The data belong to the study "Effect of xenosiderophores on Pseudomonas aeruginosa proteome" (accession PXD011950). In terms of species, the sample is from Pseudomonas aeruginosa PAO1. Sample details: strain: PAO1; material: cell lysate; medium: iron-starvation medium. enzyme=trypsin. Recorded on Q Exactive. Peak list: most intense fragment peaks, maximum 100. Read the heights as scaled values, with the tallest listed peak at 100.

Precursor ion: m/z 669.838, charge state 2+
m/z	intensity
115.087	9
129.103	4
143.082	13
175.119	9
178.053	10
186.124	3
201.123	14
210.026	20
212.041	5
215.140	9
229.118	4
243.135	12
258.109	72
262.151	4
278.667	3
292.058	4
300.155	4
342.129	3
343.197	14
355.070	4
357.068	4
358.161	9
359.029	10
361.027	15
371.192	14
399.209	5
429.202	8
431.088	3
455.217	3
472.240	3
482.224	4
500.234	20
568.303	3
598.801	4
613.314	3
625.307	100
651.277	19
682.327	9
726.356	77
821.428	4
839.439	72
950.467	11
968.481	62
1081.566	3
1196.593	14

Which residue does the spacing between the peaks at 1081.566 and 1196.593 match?
Observed 115.027, residue mass 115.027, matched to aspartate (D).

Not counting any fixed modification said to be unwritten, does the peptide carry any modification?
No, nothing to report.

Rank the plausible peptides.
AADLELTPEHSR (99%)

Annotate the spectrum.
175.12 -> y1, 262.15 -> y2, 399.21 -> y3, 625.31 -> y5, 726.36 -> y6, 839.44 -> y7, 968.48 -> y8, 1081.57 -> y9, 1196.59 -> y10, 598.80 -> y10 2+, 143.08 -> b2, 258.11 -> b3, 371.19 -> b4, 500.23 -> b5, 821.43 -> y7-H2O, 950.47 -> y8-H2O, 482.22 -> b5-H2O, 115.09 -> a2, 343.20 -> a4, 472.24 -> a5, 201.12 -> int DL-CO, 215.14 -> int LT, 229.12 -> int DL, 243.14 -> int LE, 300.16 -> int ADL, 358.16 -> int DLE, 429.20 -> int ADLE

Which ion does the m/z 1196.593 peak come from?
The signal at m/z 1196.593 corresponds to y10, namely the last 10 residues (DLELTPEHSR), charge 1+.

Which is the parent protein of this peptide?
ferredoxin--NADP(+) reductase (PA4615, Q9HVH6), residues 208 to 219.

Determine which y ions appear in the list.
y1, y2, y3, y5, y6, y7, y8, y9 and y10.